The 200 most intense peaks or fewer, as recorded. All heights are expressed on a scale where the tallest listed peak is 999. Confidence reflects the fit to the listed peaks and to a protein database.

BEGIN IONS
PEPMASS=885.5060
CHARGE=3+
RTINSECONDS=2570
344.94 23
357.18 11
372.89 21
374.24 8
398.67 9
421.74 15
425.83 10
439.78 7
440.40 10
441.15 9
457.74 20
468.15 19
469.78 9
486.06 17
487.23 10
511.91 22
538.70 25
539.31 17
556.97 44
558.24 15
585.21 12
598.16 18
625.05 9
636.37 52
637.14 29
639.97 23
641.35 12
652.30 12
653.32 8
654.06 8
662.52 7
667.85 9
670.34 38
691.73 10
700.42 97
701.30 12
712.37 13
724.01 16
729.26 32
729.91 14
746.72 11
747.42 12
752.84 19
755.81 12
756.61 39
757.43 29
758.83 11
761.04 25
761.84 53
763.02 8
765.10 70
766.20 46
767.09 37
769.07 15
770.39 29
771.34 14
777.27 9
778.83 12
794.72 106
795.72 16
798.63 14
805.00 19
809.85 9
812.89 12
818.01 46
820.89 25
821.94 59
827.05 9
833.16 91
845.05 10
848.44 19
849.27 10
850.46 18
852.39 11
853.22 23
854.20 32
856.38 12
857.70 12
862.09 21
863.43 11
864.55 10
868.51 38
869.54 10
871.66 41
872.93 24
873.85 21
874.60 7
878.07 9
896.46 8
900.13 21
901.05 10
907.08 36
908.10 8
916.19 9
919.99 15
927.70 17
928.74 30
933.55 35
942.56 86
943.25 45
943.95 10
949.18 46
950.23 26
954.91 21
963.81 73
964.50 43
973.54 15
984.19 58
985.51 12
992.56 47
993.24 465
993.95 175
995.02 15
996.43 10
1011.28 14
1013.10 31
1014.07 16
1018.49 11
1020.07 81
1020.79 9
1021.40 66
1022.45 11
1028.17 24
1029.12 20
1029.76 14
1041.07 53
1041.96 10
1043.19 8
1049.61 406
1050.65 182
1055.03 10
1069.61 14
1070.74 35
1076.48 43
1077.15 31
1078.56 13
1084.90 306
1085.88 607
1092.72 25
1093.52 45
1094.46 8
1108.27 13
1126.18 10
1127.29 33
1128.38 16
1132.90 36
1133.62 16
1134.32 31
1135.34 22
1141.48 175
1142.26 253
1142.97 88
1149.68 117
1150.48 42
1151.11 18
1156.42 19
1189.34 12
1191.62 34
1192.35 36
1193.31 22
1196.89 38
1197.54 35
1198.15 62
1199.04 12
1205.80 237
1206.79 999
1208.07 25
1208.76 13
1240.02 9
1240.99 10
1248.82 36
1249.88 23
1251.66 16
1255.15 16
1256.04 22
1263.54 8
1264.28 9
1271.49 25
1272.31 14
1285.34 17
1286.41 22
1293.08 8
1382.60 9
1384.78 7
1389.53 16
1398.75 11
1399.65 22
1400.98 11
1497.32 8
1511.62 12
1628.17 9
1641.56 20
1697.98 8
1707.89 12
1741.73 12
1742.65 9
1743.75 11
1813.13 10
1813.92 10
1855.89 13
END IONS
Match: ASDVLAITEILEKHNATHIQIIPK (very high, 99%)
Precursor error: +6.0 ppm
Bond coverage: 9 of 23
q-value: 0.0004
Protein match: Pyruvate kinase (C8U37_10753, A0A2T5ILI6)
Position in protein: 197-220
Taxon: Trichococcus patagoniensis
Residues the ladder does not order: A1-S2, V4-L5, E9-L11, E12-N15, A16-I21, I22-K24
Fragment ions:
765.10 → y13²⁺
942.56 → y16²⁺
993.24 → y17²⁺
1049.61 → y18²⁺
1084.90 → y19²⁺
794.72 → y21³⁺
1248.82 → y22²⁺
833.16 → y22³⁺
670.34 → b7
818.01 → b15²⁺
1149.68 → b21²⁺
1020.07 → b19-H2O²⁺
700.42 → y12²⁺ or y18³⁺
1141.48 → y20²⁺ or b21-NH3²⁺

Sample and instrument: The biological source of the sample is Trichococcus patagoniensis. Sample conditions: strain: DSM 18806T; material: cells; treatment: growth at 0 °C; extract: French press lysate, in-gel tryptic digest; fraction: gel slice b. Digestion was done with trypsin. Acquired on LTQ Orbitrap with CID. Fragment masses are of low resolution, good to about 0.5 m/z.